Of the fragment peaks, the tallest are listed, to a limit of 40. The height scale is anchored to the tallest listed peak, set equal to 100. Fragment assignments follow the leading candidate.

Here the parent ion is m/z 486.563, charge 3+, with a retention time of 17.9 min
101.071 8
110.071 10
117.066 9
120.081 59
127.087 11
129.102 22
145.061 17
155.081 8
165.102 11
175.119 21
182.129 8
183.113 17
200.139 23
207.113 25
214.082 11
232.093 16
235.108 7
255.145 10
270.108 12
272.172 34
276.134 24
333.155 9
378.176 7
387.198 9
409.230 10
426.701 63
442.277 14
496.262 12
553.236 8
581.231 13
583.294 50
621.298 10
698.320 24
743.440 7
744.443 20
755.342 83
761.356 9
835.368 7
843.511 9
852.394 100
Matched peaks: [(101.071, "imm(Q)"), (110.071, "imm(H)"), (117.066, "a2"), (120.081, "imm(F)"), (127.087, "internal PG-28"), (145.061, "b2"), (155.081, "internal PG"), (175.119, "y1"), (207.113, "internal SF-28"), (214.082, "b3-18"), (232.093, "b3"), (235.108, "internal SF"), (255.145, "y2-17"), (270.108, "internal PGD"), (272.172, "y2"), (276.134, "internal FQ"), (378.176, "y7^2"), (409.230, "y3"), (426.701, "y8^2"), (496.262, "y4"), (581.231, "internal PGDSSH"), (583.294, "y5"), (698.320, "y6"), (755.342, "y7"), (835.368, "y8-17"), (852.394, "y8")]
Proposed sequence: SGSFQVPGDSSHPR
Match probability: 99%
PTMs: none
Elemental formula: C61H92N20O22
Cleavages seen: 10 of 13
Cleavage: one end was not made by the enzyme
Order not shown by the fragments: S1-G2, F4-V6

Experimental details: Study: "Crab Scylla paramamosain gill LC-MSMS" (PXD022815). Derived from Scylla paramamosain. Gill proteins extracted with 8 M urea and sonication, cleaned up, separated by SDS-PAGE in five fractions, in-gel trypsin digestion, fractions pooled; C18 nanoLC with 194 min gradient on Orbitrap Fusion Lumos, DDA HCD; MaxQuant LFQ. Protein digestion was performed with trypsin. The mass spectrometer used was Orbitrap Fusion Lumos, with HCD as the fragmentation method.